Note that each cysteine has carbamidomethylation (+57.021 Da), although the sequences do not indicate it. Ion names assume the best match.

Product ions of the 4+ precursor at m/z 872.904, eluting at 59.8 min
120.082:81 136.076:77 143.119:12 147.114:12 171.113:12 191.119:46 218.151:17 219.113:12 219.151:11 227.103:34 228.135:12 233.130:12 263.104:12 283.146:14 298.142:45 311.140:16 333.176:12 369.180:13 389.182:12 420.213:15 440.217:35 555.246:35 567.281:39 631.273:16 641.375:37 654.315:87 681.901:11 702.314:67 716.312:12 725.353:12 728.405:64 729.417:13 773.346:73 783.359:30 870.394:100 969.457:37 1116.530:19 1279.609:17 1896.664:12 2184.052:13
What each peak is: y1 at 147.114, y2 at 218.151, y3 at 333.176, y4 at 420.213, y5 at 567.281, y6 at 654.315, y7 at 783.359, y8 at 870.394, y9 at 969.457, y10 at 1116.530, y11 at 1279.609, b2 at 219.113, b6 at 631.273, b7 at 702.314, b8 at 773.346, a2 at 191.119, int AV-CO at 143.119, int AV at 171.113, int PE at 227.103, int VQ at 228.135, int FD at 263.104, int YF-CO at 283.146, int PEA at 298.142, int YF at 311.140, int PEAA at 369.180, int QPY at 389.182, int PEAAA at 440.217, imm(F) at 120.082, imm(Y) at 136.076
Potential peptides:
#1 AFDPEAAAVQPYQDQTYQSVYFVSESFSDAK 99%
Modified residues: none
Chemical formula: C158H222N36O54
Calculated monoisotopic mass: 3487.5732 Da
Intensity explained: 81%
Bond coverage: 15 of 30
Protein: Tyrosine 3-monooxygenase (TH, P07101)
Species: Homo sapiens
Precursor neutral mass: 3487.587 Da

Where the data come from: The material is from Homo sapiens. The peptides come from proteins digested with trypsin. Fragmentation method: HCD.